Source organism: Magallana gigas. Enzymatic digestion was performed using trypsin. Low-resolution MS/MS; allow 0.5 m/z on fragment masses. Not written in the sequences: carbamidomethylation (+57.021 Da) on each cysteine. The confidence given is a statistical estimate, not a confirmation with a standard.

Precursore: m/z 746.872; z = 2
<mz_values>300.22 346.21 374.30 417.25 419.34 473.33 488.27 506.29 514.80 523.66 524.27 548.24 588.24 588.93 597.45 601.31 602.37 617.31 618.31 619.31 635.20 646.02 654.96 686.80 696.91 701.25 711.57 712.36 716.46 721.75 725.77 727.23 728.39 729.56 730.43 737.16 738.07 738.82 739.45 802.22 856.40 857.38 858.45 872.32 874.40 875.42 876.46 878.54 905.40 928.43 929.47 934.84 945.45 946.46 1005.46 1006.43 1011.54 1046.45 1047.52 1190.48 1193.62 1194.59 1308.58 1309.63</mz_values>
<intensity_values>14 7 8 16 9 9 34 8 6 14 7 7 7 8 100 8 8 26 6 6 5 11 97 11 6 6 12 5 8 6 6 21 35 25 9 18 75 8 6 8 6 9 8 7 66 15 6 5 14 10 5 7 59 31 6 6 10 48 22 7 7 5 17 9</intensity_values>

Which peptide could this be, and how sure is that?
AIDFTAEQENAKR 0.99

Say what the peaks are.
- 374.30: y3
- 488.27: y4
- 617.31: y5
- 874.40: y7
- 945.45: y8
- 473.33: y8++
- 1046.45: y9
- 523.66: y9++
- 1193.62: y10
- 597.45: y10++
- 1308.58: y11
- 654.96: y11++
- 711.57: y12++
- 300.22: b3
- 548.24: b5
- 619.31: b6
- 1005.46: b9
- 1190.48: b11
- 728.39: y6-NH3
- 856.40: y7-H2O
- 857.38: y7-NH3
- 928.43: y8-NH3
- 588.24: y10-H2O++
- 646.02: y11-H2O++
- 601.31: b6-H2O
- 738.07: parent-H2O++
- 618.31: y5 13C
- 875.42: y7 13C
- 929.47: y8-NH3 13C
- 946.46: y8 13C
- 1047.52: y9 13C
- 1194.59: y10 13C
- 1309.63: y11 13C

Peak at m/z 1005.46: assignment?
m/z 1005.46 corresponds to b9, i.e. the first 9 residues (AIDFTAEQE), charge 1+.

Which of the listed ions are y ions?
y3, y4, y5, y7, y8, y9, y10, y11 and y12.

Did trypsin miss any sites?
1 left uncut: after K12.